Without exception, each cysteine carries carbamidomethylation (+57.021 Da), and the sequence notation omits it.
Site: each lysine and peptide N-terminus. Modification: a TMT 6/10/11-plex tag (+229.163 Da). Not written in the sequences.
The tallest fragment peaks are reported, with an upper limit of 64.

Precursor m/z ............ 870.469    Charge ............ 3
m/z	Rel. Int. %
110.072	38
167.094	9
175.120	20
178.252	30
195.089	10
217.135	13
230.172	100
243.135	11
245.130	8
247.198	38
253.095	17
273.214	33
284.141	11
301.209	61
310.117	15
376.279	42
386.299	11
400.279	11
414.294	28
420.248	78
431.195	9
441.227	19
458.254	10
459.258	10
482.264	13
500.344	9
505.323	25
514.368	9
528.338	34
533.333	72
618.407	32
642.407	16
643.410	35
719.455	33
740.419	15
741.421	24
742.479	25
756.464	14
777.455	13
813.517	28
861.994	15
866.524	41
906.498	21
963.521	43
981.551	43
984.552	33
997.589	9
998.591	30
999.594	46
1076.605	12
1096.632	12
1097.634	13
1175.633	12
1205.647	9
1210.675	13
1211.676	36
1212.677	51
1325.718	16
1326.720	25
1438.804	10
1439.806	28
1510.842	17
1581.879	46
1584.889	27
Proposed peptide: W[Trp->Kynurenin]LPFEGLEGTAGHDFTLEK
P(correct): 0.90
Mods: oxidation to kynurenine on W1
Molecular formula: C115[13C]8H183N25[15N]2O35
Calculated monoisotopic mass: 2608.3579 Da
Share of listed intensity explained: 39%
Cleavages seen: 14 of 18
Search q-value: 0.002
From protein: Fumarylacetoacetate (FAA) hydrolase (Dhaf_1979, B8FRA4)
Location: 118-136
Interpreted peaks:
376.279	y1
505.323	y2
618.407	y3
719.455	y4
866.524	y5
981.551	y6
1175.633	y8
420.248	b1
533.333	b2
777.455	b4
906.498	b5
963.521	b6
1076.605	b7
1205.647	b8
310.117	GHD internal
431.195	PFEG internal
110.072	immonium H
230.172	tag ion

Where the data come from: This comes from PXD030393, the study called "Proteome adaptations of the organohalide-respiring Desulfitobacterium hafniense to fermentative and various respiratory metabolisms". Taxon: Desulfitobacterium hafniense DCB-2. Conditions of this sample: strain: DCB-2; material: cells; extract: OFF-Gel peptide fraction; fraction: 02. Proteins were digested with trypsin. Instrument: Orbitrap Fusion Lumos; fragmentation: HCD.